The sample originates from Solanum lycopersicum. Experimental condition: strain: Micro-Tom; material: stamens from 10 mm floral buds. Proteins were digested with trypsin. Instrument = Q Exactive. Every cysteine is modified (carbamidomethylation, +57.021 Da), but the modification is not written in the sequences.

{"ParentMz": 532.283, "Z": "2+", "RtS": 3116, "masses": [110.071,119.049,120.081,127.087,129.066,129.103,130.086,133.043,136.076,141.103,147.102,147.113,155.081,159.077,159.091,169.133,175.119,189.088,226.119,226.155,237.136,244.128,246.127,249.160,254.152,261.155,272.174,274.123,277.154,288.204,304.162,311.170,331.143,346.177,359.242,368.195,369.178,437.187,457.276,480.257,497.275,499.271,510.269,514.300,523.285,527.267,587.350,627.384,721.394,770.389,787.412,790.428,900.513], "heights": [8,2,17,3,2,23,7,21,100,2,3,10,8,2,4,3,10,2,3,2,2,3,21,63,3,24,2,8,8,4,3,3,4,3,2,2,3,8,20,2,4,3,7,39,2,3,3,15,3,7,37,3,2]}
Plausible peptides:
#1 YICIGPVNK - 99%
Mods: only the fixed ones; Calculated monoisotopic mass: 1062.5532 Da; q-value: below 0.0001; Residues the ladder does not order: Y1-I2, P6-V7
Ions assigned: 127.09 is int GP-28 | 129.10 is y1-18 | 130.09 is y1-17 | 133.04 is imm C(cam) | 136.08 is imm Y | 147.11 is y1 | 155.08 is int GP | 244.13 is y2-17 | 246.13 is int IC-28 | 249.16 is a2 | 254.15 is int GPV | 261.16 is y2 | 274.12 is int IC | 277.15 is b2 | 311.17 is int PVN | 331.14 is int CIG | 368.20 is int GPVN | 437.19 is b3 | 457.28 is y4 | 497.28 is y5-17 | 514.30 is y5 | 523.29 is precursor-18^2 | 627.38 is y6 | 770.39 is y7-17 | 787.41 is y7